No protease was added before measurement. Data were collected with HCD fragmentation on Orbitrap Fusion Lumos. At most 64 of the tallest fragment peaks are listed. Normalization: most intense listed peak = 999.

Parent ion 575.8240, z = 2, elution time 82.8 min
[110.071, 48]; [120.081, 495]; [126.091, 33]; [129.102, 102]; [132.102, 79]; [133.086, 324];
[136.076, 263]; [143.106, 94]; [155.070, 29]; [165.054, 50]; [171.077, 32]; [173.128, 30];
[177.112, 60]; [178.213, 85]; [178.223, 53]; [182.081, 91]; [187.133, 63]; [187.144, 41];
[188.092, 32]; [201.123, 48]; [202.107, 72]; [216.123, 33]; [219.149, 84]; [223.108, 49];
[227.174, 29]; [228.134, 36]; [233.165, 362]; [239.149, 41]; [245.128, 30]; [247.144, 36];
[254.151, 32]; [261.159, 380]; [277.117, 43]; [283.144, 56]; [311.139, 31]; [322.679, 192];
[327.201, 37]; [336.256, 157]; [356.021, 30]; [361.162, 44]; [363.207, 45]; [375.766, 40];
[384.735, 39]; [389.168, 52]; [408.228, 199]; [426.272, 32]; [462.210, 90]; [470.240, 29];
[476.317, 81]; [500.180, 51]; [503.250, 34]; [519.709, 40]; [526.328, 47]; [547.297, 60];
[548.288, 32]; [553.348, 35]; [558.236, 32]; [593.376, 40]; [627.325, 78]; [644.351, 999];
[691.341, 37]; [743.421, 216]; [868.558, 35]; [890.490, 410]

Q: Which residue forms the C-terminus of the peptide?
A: That is arginine (R).

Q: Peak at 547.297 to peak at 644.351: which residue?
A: Observed difference: 97.054. Matching residue: proline (P). Residue mass: 97.053.

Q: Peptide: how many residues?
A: The peptide has 9 residues.

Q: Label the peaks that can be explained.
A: 120.081: Imm-F | 219.149: FV-28 internal | 233.165: a(2) | 247.144: FV internal | 261.159: b(2) | 322.679: y(5)^2 | 408.228: b(3) | 470.240: PPQF internal | 547.297: y(4) | 627.325: y(5)-17 | 644.351: y(5) | 743.421: y(6) | 890.490: y(7)

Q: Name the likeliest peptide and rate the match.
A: FLFVPPQFR (secure, 99%)